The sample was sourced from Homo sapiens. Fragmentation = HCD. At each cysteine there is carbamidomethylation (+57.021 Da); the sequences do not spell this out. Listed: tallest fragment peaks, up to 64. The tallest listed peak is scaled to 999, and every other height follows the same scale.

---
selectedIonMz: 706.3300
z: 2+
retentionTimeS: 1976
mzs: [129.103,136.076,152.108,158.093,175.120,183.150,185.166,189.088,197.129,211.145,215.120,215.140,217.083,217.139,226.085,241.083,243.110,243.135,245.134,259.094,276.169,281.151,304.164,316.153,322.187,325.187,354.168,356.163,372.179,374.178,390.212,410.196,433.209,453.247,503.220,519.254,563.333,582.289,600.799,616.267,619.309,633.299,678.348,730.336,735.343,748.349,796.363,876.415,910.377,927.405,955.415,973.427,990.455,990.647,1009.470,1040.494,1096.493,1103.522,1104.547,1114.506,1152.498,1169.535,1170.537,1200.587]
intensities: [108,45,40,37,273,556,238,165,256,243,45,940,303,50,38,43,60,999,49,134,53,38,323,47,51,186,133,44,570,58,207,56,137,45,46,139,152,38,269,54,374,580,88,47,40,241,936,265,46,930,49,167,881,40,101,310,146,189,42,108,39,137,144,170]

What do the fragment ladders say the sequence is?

The precursor sits at m/z 706.3300 with charge 2+, so the neutral mass is 1410.645 Da.

Reading from the C-terminal end, the y series starts at water plus a proton (19.018):
y1 175.120: +156.102 = R
y2 276.169: +101.049 = T
y3 390.212: +114.043 = N
y4 519.254: +129.042 = E
y5 633.299: +114.045 = N
y6 796.363: +163.064 = Y
y7 927.405: +131.042 = M
y8 1040.494: +113.089 = L/I
y9 1169.535: +129.041 = E
Interval from the last y ion to the full peptide (MH+): 242.12 = a mass that would fit E + L/I, or N + Q

b ions: N-terminus first, starting mass one proton (1.007):
b2 243.135: +242.128 = a mass that would fit E + L/I, or K + N
b3 372.179: +129.044 = E

So far the sequence reads <gap 242.128>ELMYNENTR, with masses in place of the unread parts. L is written for L/I.

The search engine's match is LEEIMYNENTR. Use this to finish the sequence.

LE accounts for the 242.128 gap (calc. 242.127).
Calculated mass 1410.645 Da; observed 1410.645 Da.

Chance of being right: 99%
What each peak is: y1 +R at 175.120, y2 +T at 276.169, y3 +N at 390.212, y4 +E at 519.254, y5 +N at 633.299, y6 +Y at 796.363, y7 +M at 927.405, y8 +I at 1040.494, y9 +E at 1169.535, b2 +LE at 243.135, b3 +E at 372.179, y1-NH3 at 158.093, y5-NH3 at 616.267, y7-NH3 at 910.377, y9-NH3 at 1152.498, b3-H2O at 354.168, a2 at 215.140, internal-IM-CO at 217.139, internal-EE-H2O at 241.083, internal-IM at 245.134, internal-EE at 259.094, internal-EIM at 374.178, internal-EEIM at 503.220, imm(Y) at 136.076, y9 13C at 1170.537